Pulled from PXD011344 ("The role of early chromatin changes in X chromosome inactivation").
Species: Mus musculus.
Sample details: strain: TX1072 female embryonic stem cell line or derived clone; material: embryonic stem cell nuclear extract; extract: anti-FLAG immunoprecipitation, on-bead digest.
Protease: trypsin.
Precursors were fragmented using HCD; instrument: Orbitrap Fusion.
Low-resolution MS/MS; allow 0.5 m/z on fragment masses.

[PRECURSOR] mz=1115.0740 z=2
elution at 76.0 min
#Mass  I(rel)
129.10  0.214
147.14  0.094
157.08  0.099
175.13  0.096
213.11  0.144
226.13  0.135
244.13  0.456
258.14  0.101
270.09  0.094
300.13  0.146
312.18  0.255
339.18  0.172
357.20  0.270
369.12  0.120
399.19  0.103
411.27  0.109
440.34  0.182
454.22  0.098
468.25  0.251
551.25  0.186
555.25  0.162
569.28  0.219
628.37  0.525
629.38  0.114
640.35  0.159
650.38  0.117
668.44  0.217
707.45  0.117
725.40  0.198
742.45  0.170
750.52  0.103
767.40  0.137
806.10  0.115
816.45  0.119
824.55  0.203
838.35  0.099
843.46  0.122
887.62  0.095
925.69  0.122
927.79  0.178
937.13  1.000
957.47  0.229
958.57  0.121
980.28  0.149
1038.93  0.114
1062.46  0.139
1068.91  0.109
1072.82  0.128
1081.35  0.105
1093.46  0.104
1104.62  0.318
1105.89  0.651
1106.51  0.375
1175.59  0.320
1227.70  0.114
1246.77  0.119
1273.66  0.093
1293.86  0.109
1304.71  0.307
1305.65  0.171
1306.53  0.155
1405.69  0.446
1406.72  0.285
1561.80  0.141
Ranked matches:
1. VGLSPDVGVTEAFNTNPSSLPK [0.99]
Mods: none
Calculated mass: 2228.1325 Da
Precursor error: +0.4 ppm
Explained intensity: 64%
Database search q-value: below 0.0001
Organism: Mus musculus
Order taken from the database: V1-G2, P17-L20
Assigned peaks: a2 or y1-18 129.10; y1 147.14; b2 157.08; y2-18 226.13; y2 244.13; b3 270.09; b4-18 339.18; b4 or y3 357.20; b5 454.22; b6-18 551.25; b6 569.28; y6 628.37; y6 iso1 629.38; a7 640.35; b7-18 650.38; b7 668.44; b8-18 707.45; b8 725.40; y7 742.45; b9 824.55; y8 843.46; y18^2 937.13; y9 957.47; y9 iso1 958.57; y10 1104.62; parent-18^2 1105.89; y11 1175.59; y12 1304.71; y12 iso1 1305.65; y13 1405.69; y13 iso1 1406.72; y15 1561.80